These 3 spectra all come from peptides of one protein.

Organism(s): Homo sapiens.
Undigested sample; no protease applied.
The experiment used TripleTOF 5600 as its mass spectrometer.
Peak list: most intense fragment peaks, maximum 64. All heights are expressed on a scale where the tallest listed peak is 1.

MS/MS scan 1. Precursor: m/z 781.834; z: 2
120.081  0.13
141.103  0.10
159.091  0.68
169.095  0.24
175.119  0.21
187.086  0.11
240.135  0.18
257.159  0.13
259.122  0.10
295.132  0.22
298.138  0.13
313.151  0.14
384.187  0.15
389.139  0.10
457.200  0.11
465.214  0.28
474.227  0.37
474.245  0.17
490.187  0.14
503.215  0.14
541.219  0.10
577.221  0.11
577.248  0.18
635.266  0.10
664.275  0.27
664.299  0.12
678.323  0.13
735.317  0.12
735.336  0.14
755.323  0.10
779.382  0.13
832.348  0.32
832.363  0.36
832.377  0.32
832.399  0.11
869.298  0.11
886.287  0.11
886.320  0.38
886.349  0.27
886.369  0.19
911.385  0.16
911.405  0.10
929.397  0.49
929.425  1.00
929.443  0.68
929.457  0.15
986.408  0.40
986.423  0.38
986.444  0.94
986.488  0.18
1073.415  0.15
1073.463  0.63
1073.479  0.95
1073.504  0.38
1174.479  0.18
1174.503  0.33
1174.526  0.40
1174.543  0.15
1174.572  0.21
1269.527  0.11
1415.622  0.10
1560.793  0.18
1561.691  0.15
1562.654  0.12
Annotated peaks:
175.119 y_1 +R
474.227 y_4 +PSD
577.248 y_5 +C
664.275 y_6 +S
735.317 y_7 +A
832.363 y_8 +P
929.425 y_9 +P
465.214 y_9²⁺
986.444 y_10 +G
1073.463 y_11 +S
1174.526 y_12 +T
389.139 b_3 +SDW
490.187 b_4 +T
577.221 b_5 +S
986.423 b_10
457.200 y_4-NH3
911.405 y_9-H2O
1562.654 precursor
159.091 immonium W
Likeliest peptide: SDWTSGPPASCPSDR 99%

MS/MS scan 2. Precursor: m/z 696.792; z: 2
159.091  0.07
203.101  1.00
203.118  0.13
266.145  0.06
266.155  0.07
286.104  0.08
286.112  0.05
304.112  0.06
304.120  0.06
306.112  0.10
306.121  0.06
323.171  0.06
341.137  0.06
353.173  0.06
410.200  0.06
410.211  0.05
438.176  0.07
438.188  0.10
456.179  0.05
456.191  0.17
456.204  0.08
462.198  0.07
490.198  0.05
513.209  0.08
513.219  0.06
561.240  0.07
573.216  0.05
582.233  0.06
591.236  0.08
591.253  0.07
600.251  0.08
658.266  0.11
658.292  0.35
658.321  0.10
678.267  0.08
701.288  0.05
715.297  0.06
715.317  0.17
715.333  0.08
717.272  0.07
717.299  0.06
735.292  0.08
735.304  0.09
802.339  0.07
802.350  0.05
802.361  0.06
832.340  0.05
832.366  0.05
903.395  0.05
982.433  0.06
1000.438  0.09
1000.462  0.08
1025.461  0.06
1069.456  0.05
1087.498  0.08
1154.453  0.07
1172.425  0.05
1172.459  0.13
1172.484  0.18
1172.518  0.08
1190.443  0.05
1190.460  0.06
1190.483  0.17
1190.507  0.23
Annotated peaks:
203.101 y_2 +PS
306.112 y_3 +C
561.240 y_6 +PAS
658.292 y_7 +P
715.317 y_8 +G
802.339 y_9 +S
903.395 y_10 +T
304.112 b_3 +TSD
490.198 b_4 +W
591.236 b_5 +T
678.267 b_6 +S
735.292 b_7 +G
832.340 b_8 +P
1000.438 b_10 +PA
1190.483 b_12 +SC
286.104 b_3-H2O
717.272 b_7-H2O
982.433 b_10-H2O
1069.456 b_11-H2O
1172.459 b_12-H2O
462.198 a_4
323.171 internal GPPA
456.191 internal PPASC
159.091 immonium W
Likeliest peptide: TSDWTSGPPASCPS 99%

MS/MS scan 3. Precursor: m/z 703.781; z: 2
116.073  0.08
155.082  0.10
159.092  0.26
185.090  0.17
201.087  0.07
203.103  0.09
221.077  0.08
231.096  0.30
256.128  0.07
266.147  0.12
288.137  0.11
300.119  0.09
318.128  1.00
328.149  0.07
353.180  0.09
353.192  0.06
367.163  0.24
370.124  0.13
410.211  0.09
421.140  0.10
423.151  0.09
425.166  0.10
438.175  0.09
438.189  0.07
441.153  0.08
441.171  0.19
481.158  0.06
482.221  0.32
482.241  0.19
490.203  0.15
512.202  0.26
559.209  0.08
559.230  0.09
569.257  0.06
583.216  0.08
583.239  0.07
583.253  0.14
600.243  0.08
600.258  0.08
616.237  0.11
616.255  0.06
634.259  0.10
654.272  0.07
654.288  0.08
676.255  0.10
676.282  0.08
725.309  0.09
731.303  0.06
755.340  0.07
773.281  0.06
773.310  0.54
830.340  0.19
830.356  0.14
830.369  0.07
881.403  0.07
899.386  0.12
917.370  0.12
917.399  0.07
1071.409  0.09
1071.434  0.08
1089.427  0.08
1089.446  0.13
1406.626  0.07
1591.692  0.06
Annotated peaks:
221.077 y_2 +SD
318.128 y_3 +P
421.140 y_4 +C
676.255 y_7 +PAS
773.310 y_8 +P
830.340 y_9 +G
917.370 y_10 +S
490.203 b_4
634.259 b_6 +SG
731.303 b_7 +P
899.386 b_9 +PA
1089.427 b_11 +SC
300.119 y_3-H2O
559.209 b_5-H2O
616.237 b_6-H2O
1071.409 b_11-H2O
256.128 internal PAS
353.180 internal PPAS
159.092 immonium W
Likeliest peptide: SDWTSGPPASCPSD 99%

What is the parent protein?
Leukocyte surface antigen CD53 (CD53, P19397).

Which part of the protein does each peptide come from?
TSDWTSGPPASCPS (150-163), SDWTSGPPASCPSD (151-164), SDWTSGPPASCPSDR (151-165).

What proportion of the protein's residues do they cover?
Of the 219 residues in the protein, the peptides cover 16, or 7%.